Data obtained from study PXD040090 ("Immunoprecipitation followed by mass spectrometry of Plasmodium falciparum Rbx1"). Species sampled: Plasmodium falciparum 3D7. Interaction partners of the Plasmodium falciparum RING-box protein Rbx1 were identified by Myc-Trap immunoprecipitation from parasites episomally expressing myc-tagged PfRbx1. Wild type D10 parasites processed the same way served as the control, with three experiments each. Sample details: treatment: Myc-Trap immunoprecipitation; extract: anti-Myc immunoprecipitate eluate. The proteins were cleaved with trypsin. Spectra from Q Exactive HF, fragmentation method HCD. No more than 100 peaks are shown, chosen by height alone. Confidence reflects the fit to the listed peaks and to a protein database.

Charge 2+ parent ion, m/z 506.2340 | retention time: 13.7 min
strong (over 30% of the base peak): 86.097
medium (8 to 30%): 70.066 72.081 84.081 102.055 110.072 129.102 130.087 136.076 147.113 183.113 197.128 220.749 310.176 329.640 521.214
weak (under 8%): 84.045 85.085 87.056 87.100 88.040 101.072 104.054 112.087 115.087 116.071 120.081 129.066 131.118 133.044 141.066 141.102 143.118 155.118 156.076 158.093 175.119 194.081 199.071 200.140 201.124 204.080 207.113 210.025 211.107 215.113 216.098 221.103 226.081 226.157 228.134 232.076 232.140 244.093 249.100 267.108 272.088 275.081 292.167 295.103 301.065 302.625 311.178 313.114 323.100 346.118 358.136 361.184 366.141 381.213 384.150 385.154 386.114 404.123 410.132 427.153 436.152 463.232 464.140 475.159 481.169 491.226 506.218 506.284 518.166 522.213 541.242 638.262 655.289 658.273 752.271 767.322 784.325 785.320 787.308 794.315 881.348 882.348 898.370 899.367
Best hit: LNENC[+57.0215]AYK
ID confidence: firm, 99%
Modifications: carbamidomethylation on C5
Chemical formula: C42H66N12O15S
Calculated monoisotopic mass: 1010.4491 Da
Precursor error: +4.3 ppm
Share of listed intensity explained: 54%
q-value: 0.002
Protein match: Serine/threonine protein kinase VPS15, putative (PF3D7_0823000, Q8IB64)
Protein positions: 230-237
Measured neutral mass: 1010.453 Da
Termini: one end was not made by the enzyme
What each peak is:
m/z 86.097: immonium L/I
m/z 129.102: y1-H2O
m/z 147.113: y1
m/z 84.081: immonium K-NH3
m/z 102.055: immonium E
m/z 310.176: y2
m/z 136.076: immonium Y
m/z 130.087: y1-NH3
m/z 211.107: b2-NH3
m/z 84.045: immonium E-H2O
m/z 898.370: y7
m/z 381.213: y3
m/z 784.325: y6
m/z 228.134: b2
m/z 541.242: y4
m/z 655.289: y5
m/z 881.348: y7-NH3
m/z 87.056: immonium N
m/z 133.044: immonium C(cam)
m/z 346.118: int(NC[+57.0215]A)
m/z 386.114: int(ENC[+57.0215]-H2O)
m/z 87.100: immonium L/I isotope
m/z 404.123: int(ENC[+57.0215])
m/z 200.140: a2
m/z 384.150: y6-NH3++
m/z 358.136: int(NEN)
m/z 518.166: int(NENC[+57.0215])
m/z 475.159: int(ENC[+57.0215]A)
m/z 292.167: y2-H2O
m/z 882.348: y7-NH3 isotope
m/z 899.367: y7 isotope
m/z 311.178: y2 isotope
m/z 638.262: y5-NH3
m/z 85.085: immonium K-NH3 isotope